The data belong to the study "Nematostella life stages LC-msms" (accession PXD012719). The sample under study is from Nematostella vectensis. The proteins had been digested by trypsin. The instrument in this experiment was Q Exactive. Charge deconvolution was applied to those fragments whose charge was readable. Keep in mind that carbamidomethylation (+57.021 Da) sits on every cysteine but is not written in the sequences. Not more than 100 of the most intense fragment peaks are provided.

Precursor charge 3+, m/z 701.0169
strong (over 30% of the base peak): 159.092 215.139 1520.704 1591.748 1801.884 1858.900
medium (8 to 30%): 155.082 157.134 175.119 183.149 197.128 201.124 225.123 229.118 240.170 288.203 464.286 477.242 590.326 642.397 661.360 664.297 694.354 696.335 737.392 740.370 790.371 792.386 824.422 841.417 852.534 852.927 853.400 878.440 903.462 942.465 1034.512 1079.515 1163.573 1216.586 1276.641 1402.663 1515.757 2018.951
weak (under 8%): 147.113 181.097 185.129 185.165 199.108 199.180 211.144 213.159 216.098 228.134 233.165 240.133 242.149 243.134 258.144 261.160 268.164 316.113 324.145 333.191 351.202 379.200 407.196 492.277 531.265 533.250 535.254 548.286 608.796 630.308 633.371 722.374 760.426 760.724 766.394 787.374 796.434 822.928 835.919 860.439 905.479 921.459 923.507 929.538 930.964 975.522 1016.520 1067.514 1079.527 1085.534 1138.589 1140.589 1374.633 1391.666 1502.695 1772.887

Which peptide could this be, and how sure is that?
1) ELGPIAEDLEEIKEQMEK - very high, 99%

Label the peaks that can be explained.
147.113: y1, 407.196: y3, 535.254: y4, 664.297: y5, 792.386: y6, 905.479: y7, 1034.512: y8, 1163.573: y9, 1276.641: y10, 1391.666: y11, 696.335: y11^2, 1520.704: y12, 1591.748: y13, 852.927: y14^2, 1801.884: y15, 1858.900: y16, 243.134: b2, 1067.514: b10, 258.144: y2-18, 324.145: y5-17^2, 1016.520: y8-18, 630.308: y10-17^2, 1374.633: y11-17, 1502.695: y12-18, 787.374: y13-18^2, 921.459: y16-17^2, 225.123: b2-18, 379.200: b4-18, 492.277: b5-18, 215.139: a2, 155.082: GP internal, 157.134: IA-28 internal, 183.149: PI-28 internal, 185.129: IA internal, 201.124: DL-28 internal, 211.144: PI internal, 229.118: DL internal, 268.164: LGP internal, 316.113: AED internal

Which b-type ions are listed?
b2 and b10.

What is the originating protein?
Microtubule-actin cross-linking factor 1 (NEMVEDRAFT_v1g189121, A7SF35), residues 960 to 977.

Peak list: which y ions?
y1, y3, y4, y5, y6, y7, y8, y9, y10, y11, y12, y13, y14, y15 and y16.